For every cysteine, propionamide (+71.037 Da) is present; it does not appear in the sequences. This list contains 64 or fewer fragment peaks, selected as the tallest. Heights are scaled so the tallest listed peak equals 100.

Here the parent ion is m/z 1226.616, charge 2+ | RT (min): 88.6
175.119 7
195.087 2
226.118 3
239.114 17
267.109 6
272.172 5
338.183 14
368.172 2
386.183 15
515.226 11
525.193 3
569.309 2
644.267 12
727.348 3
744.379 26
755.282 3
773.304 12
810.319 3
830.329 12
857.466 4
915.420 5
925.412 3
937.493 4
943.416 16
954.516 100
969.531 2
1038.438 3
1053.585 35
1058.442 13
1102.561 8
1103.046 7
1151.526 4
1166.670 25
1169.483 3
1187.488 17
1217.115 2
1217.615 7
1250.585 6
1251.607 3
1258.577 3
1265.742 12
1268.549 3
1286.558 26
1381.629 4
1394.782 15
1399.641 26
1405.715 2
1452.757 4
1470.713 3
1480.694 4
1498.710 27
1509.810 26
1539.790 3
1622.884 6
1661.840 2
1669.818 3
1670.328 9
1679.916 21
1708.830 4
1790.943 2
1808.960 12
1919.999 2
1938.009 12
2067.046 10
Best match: TFHEEEGIDEVIVPLPTWNAR
Match probability: 99%
Matched intensity: 87%; Cleavages seen: 15 of 20; Protein match: ATPase MORC2 (MORC2, Q9Y6X9); Organism: Homo sapiens; Order not fixed by the main ion series: T1-F2, P16-A20
Ions assigned: [(175.119, "y1"), (744.379, "y6"), (857.466, "y7"), (954.516, "y8"), (1053.585, "y9"), (1166.670, "y10"), (1265.742, "y11"), (1394.782, "y12"), (1509.810, "y13"), (1622.884, "y14"), (1679.916, "y15"), (1808.960, "y16"), (1938.009, "y17"), (2067.046, "y18"), (1102.561, "y19^2"), (386.183, "b3"), (515.226, "b4"), (644.267, "b5"), (773.304, "b6"), (830.329, "b7"), (943.416, "b8"), (1058.442, "b9"), (1187.488, "b10"), (1286.558, "b11"), (1399.641, "b12"), (1498.710, "b13"), (1708.830, "b15"), (727.348, "y6-NH3"), (937.493, "y8-NH3"), (1790.943, "y16-H2O"), (1919.999, "y17-H2O"), (368.172, "b3-H2O"), (925.412, "b8-H2O"), (1169.483, "b10-H2O"), (1268.549, "b11-H2O"), (1381.629, "b12-H2O"), (1480.694, "b13-H2O"), (915.420, "a8"), (1470.713, "a13"), (1217.615, "p-H2O^2"), (239.114, "internal HE-CO"), (267.109, "internal HE"), (525.193, "internal HEEE")]

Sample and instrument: The specimen is from Homo sapiens. The protease used was trypsin. Instrument: Q Exactive HF (fragmentation by HCD).